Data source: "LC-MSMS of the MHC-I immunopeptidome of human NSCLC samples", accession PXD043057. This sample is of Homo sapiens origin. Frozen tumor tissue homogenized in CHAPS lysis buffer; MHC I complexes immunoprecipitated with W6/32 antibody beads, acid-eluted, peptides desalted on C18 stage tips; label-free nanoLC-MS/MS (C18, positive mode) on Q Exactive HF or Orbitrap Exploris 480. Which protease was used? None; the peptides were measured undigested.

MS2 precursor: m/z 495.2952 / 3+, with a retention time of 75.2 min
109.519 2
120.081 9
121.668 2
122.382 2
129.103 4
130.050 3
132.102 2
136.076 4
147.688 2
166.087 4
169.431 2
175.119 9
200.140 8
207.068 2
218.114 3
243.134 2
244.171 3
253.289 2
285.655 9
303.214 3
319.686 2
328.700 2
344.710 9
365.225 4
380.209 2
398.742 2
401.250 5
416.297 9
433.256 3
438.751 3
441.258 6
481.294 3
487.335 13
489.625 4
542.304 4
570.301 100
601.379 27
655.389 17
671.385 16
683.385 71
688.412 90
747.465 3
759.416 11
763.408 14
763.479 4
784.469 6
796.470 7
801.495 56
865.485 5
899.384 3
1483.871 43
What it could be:
1) GRINEILSNALKR	0.99
Mods: none; Chemical formula: C63H114N22O19; Matched intensity: 84%; Bonds covered: 9 of 12; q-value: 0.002; Source protein: Heterogeneous nuclear ribonucleoprotein M (HNRNPM, P52272); Residues: 370-382; Species: Homo sapiens; Neutral mass: 1482.864 Da
Assignments:
- y1, 175.119
- y3-NH3(2+), 200.140
- internal EI, 243.134
- y4(2+), 244.171
- b5(2+), 285.655
- y2, 303.214
- y6(2+), 344.710
- b7(2+), 398.742
- y7(2+), 401.250
- y3, 416.297
- b4, 441.258
- y4, 487.335
- precursor-NH3(3+), 489.625
- a5, 542.304
- b5, 570.301
- y5, 601.379
- b12(2+), 655.389
- y6-NH3, 671.385
- b6, 683.385
- y6, 688.412
- y7-NH3, 784.469
- b7, 796.470
- y7, 801.495
- b8-H2O, 865.485
- precursor, 1483.871